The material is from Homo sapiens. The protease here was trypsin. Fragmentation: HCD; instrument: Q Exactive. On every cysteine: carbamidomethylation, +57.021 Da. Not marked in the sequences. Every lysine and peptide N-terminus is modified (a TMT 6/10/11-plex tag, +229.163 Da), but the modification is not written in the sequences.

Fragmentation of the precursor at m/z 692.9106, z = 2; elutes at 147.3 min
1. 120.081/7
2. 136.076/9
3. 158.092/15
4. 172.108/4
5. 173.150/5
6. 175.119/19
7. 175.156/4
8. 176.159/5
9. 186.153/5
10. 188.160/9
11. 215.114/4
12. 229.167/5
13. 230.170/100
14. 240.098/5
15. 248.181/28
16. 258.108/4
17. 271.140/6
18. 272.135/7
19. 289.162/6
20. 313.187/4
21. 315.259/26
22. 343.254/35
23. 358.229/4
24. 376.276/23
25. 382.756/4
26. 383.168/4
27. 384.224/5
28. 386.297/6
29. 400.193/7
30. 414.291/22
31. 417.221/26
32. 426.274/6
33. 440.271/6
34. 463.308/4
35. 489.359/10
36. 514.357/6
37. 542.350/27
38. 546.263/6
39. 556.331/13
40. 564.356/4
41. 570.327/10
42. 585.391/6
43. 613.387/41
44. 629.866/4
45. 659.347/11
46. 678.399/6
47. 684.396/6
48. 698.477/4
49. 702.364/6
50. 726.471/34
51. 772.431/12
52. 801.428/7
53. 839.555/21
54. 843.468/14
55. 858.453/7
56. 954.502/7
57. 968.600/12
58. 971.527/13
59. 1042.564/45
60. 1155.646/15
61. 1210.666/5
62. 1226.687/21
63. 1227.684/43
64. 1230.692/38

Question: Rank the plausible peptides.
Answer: LAQALLEQGGR
Confidence: very strong

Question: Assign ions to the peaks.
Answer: 158.092 is y1-17, 175.119 is y1, 215.114 is y2-17, 230.170 is tag ion, 240.098 is int(EQ-18), 258.108 is int(EQ), 271.140 is int(AQA), 272.135 is y3-17, 289.162 is y3, 313.187 is int(QAL), 315.259 is a1, 343.254 is b1, 384.224 is int(AQAL), 386.297 is a2, 400.193 is y4-17, 414.291 is b2, 417.221 is y4, 426.274 is int(QALL), 514.357 is a3, 542.350 is b3, 546.263 is y5, 585.391 is a4, 613.387 is b4, 659.347 is y6, 684.396 is p-17^2, 698.477 is a5, 726.471 is b5, 772.431 is y7, 839.555 is b6, 843.468 is y8, 954.502 is y9-17, 968.600 is b7, 971.527 is y9, 1042.564 is y10

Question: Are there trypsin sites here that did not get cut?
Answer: The peptide contains none.

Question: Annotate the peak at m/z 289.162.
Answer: Assignment for m/z 289.162: y3, i.e. the last 3 residues (GGR), charge 1+.